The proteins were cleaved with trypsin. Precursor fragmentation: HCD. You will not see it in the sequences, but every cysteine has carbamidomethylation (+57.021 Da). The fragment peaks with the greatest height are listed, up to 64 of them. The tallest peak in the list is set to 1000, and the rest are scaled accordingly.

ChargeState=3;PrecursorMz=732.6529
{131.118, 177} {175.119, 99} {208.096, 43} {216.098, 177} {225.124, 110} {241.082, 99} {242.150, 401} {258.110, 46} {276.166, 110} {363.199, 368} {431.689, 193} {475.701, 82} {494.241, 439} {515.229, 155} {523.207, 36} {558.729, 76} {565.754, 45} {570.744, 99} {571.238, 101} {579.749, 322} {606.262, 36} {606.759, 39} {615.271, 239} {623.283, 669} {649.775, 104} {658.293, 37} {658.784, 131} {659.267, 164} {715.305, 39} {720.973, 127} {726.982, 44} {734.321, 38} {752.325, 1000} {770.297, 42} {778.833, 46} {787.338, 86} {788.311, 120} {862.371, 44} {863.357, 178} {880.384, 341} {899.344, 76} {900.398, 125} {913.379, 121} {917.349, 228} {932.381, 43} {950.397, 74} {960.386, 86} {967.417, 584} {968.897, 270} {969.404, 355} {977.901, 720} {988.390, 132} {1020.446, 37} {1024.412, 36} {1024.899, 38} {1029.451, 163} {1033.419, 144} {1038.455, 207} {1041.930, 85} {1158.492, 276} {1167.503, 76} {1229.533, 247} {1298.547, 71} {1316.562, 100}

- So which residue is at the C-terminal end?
  R (arginine).

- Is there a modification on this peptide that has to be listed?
  Negative.

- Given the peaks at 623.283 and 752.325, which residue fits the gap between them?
  The gap comes to 129.042. The residue that fits is glutamate (E), residue mass 129.043.

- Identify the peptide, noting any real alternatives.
  LQEEREDEEASQEEMSTR (confidence 0.99)

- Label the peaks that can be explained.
  752.325,y6
977.901,y16(2+)
623.283,y5
967.417,y8
494.241,y4
242.150,b2
363.199,y3
969.404,y16-18(2+) isotope
880.384,y7
579.749,b9(2+)
1158.492,b9
968.897,y16-18(2+)
1229.533,b10
615.271,b10(2+)
1038.455,y9
431.689,y7-18(2+)
863.357,y7-17
216.098,int(SQ)
1029.451,b8
515.229,b8(2+)
1033.419,y17-17(2+)
658.784,b11(2+)
913.379,y15(2+)
225.124,b2-17
276.166,y2
649.775,b11-18(2+)
571.238,b9-17(2+)
1316.562,b11
175.119,y1
570.744,b9-18(2+)
787.338,b13(2+)
1041.930,y17(2+)
475.701,y8-17(2+)
1167.503,y10
950.397,y8-17
1298.547,b11-18
258.110,int(QE)
726.982,precursor-17(3+)
862.371,y7-18
606.759,b10-17(2+)
734.321,y6-18
1020.446,y9-18
606.262,y5-17

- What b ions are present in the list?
  b2, b8, b9, b10, b11 and b13.

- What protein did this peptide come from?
  Sestrin-3 (SESN3, P58005), residues 272 to 289.

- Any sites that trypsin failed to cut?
  The sequence shows 1: after R5.

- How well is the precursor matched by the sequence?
  Theory gives m/z 732.6501; the error is then +3.8 ppm.